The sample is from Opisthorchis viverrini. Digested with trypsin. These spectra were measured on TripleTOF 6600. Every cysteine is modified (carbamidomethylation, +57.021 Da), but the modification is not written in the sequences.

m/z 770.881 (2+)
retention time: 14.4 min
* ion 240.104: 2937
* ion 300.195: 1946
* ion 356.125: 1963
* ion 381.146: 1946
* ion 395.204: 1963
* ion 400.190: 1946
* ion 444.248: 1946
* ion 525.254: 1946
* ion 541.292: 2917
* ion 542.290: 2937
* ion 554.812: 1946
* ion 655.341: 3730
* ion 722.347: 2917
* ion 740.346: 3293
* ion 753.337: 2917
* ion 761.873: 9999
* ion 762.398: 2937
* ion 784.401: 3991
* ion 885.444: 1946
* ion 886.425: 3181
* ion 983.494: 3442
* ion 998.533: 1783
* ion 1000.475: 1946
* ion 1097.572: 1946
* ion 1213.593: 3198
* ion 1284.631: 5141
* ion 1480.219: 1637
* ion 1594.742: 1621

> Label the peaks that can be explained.
b2-NH3 240.104; y4 444.248; b5-H2O 525.254; y5 541.292; y6 655.341; b7-NH3 740.346; prec-H2O²⁺ 761.873; prec-NH3²⁺ 762.398; y7 784.401; y8 885.444; b8 886.425; y9 998.533; b9 1000.475; y11 1213.593; y12 1284.631

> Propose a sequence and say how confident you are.
QQASQLTENPPAEK - very strong, 99%

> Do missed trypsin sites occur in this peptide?
None were missed.

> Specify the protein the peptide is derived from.
Amidase domain-containing protein (T265_08819, A0A074ZCD3), residues 89 to 102.

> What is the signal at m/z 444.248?
m/z 444.248 = y4; the last 4 residues (PAEK), charge 1+.

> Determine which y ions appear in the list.
y4, y5, y6, y7, y8, y9, y11 and y12.